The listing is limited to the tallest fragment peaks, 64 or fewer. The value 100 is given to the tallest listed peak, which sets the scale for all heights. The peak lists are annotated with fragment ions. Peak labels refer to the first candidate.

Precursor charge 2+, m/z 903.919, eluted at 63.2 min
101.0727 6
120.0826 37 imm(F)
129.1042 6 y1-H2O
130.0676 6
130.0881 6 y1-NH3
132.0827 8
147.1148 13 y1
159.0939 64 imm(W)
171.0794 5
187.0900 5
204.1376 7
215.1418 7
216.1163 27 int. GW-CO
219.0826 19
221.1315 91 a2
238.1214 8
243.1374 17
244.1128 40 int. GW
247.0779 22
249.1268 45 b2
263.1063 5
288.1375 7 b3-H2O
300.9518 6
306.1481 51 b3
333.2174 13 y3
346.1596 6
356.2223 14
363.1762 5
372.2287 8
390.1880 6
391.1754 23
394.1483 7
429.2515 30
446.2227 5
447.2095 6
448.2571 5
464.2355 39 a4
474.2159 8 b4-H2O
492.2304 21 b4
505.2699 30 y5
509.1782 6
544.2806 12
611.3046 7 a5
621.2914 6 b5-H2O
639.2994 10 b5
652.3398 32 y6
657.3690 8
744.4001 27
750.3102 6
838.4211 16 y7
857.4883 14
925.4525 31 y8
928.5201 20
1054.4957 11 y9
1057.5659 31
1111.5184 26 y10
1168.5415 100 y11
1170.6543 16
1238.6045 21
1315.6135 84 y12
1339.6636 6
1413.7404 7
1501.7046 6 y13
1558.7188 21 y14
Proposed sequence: TFGWFGGESWFGDSVK
Match confidence: 90%
Next best: none in contention
Modified residues: none
Chemical formula: C87H111N19O24
Calculated monoisotopic mass: 1805.8049 Da
Intensity explained: 67%
Backbone bonds with an ion: 12 of 15
Observed mass: 1805.823 Da
Order not shown by the fragments: T1-F2, G12-D13, S14-V15

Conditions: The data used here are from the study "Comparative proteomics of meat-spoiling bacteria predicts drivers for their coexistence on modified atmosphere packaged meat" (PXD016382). Experimental condition: material: bacterial cells; medium: meat simulation medium; time: exponential growth phase. Protein cleavage by trypsin. The instrument was Q Exactive HF-X, and the fragmentation method was HCD.